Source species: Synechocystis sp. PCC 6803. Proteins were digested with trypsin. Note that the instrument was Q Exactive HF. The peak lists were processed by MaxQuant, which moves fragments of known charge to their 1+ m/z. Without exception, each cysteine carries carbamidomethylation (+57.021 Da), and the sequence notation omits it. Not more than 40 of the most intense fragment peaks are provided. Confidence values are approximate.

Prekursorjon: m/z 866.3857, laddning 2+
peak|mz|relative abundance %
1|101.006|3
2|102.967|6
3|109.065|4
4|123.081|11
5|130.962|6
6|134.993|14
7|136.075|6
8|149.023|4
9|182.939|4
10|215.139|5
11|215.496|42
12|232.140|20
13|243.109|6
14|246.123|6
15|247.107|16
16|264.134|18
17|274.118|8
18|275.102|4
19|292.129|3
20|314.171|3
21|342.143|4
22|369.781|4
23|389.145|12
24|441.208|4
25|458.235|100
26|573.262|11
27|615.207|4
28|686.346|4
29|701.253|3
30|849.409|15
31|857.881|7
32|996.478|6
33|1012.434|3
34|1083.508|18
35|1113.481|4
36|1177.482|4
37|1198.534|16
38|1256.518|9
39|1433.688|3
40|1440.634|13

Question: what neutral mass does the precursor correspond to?
1730.757 Da, the result of (m/z minus 1.00728) times 2.

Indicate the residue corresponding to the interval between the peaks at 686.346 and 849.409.
The gap is 163.063, which matches tyrosine (Y), residue mass 163.063.

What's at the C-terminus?
The residue is arginine (R).

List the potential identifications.
QYNQDSFYLDPEGR
Estimated confidence: firm
Next best: none close

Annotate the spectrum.
232.140: y2
458.235: y4
573.262: y5
686.346: y6
849.409: y7
996.478: y8
1083.508: y9
1198.534: y10
1440.634: y12
292.129: b2
441.208: y4-NH3
274.118: b2-H2O
275.102: b2-NH3
389.145: b3-NH3
1256.518: b10-H2O
264.134: a2
243.109: internal NQ
136.075: Y immonium

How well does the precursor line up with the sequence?
Compared with the calculated m/z (866.3841), the error amounts to +1.9 ppm.

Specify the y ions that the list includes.
y2, y4, y5, y6, y7, y8, y9, y10 and y12.

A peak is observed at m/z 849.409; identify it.
The peak at m/z 849.409 is y7: the last 7 residues (YLDPEGR), charge 1+.